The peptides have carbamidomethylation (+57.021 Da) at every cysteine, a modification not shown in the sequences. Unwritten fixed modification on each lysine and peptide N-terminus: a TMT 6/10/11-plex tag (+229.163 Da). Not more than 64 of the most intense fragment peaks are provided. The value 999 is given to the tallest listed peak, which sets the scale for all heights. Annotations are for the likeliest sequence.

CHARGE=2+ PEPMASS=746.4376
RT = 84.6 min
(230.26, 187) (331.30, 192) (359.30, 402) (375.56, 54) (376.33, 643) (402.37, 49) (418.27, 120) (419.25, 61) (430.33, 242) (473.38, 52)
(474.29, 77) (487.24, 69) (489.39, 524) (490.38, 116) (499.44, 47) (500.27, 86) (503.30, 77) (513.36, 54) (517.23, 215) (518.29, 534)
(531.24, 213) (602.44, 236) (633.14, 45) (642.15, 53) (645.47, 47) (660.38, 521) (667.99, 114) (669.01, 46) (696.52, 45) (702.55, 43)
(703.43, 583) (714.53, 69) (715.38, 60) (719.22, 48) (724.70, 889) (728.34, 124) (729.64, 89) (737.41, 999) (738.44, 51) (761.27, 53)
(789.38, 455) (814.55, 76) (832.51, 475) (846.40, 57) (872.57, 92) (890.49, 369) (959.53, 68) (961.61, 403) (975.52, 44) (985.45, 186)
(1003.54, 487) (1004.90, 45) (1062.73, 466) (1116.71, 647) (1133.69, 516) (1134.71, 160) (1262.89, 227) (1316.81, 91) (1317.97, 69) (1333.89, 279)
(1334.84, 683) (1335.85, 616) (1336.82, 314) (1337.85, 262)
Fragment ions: 331.30 [a1] | 359.30 [b1] | 376.33 [y1] | 402.37 [a2] | 430.33 [b2] | 489.39 [y2] | 490.38 [y2 isotope] | 503.30 [a3] | 513.36 [b3-H2O] | 531.24 [b3] | 602.44 [y3] | 660.38 [b4] | 703.43 [y4] | 737.41 [p-H2O²⁺] | 789.38 [b5] | 814.55 [y5-H2O] | 832.51 [y5] | 872.57 [b6-H2O] | 890.49 [b6] | 961.61 [y6] | 975.52 [a7] | 985.45 [b7-H2O] | 1003.54 [b7] | 1062.73 [y7] | 1116.71 [b8] | 1133.69 [y8] | 1134.71 [y8 isotope]
Shortlist:
* EATEETLLK: near certain, 99%
Chemical formula: C60[13C]8H116N12[15N]2O22
Theoretical neutral mass: 1490.8598 Da
Matched intensity: 61%
Bond coverage: 8 of 8
Protein match: IQ calmodulin-binding motif protein (PAPYR_1826, A0ABQ8URD3)
Taxon: Paratrimastix pyriformis

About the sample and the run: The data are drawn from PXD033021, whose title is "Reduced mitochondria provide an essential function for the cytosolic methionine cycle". Material from Paratrimastix pyriformis was analysed. Sample details: material: cells; tmt channels: differential centrifugation subcellular fractions (LOPIT). Proteins were proteolysed with trypsin. These are CID spectra acquired on Orbitrap Fusion. Low-resolution MS/MS; allow 0.5 m/z on fragment masses.